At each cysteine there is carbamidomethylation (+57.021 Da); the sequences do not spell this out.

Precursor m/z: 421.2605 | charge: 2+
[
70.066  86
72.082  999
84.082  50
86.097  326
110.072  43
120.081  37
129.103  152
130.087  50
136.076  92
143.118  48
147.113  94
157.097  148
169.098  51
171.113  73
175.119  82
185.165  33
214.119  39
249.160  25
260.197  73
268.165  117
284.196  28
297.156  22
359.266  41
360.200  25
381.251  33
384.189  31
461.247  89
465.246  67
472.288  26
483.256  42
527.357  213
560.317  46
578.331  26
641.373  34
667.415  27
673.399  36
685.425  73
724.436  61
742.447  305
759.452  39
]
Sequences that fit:
1. VGGTPAVLK, 99%
Modified residues: none; Formula: C38H68N10O11; Error: -0.5 ppm; Intensity explained: 83%; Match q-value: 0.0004; From protein: dihydroxy-acid dehydratase (SMACR_02039, A0A8S8ZSF6); Organism: Sordaria macrospora; Measured neutral mass: 840.506 Da; Stretches of unproven order: P5-A6
Explained peaks: V immonium = 72.082, L/I immonium = 86.097, y8 = 742.447, y5 = 527.357, a2 = 129.103, b2 = 157.097, int(PAV) = 268.165, y1 = 147.113, P immonium = 70.066, y7 = 685.425, y2 = 260.197, int(AV) = 171.113, b6-H2O = 465.246, y8-H2O = 724.436, int(PA) = 169.098, K-NH3 immonium = 84.082, y1-NH3 = 130.087, int(AV-CO) = 143.118, b6 = 483.256, y3 = 359.266, b3 = 214.119, int(PAVL) = 381.251, int(AVL) = 284.196, y7-H2O = 667.415, b4-H2O = 297.156

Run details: Species of origin: Sordaria macrospora. Conditions of this sample: material: mycelium; medium: Sordaria Westergaard's medium with 50 nM biotin and 40 mg/L arginine; time: 4 days growth; treatment: biotin boost 10 µM, 30 min; extract: biotin affinity purification (Strep-Tactin). Protein cleavage by trypsin. Acquired on Q Exactive HF. The peak lists were processed by MaxQuant, which moves fragments of known charge to their 1+ m/z.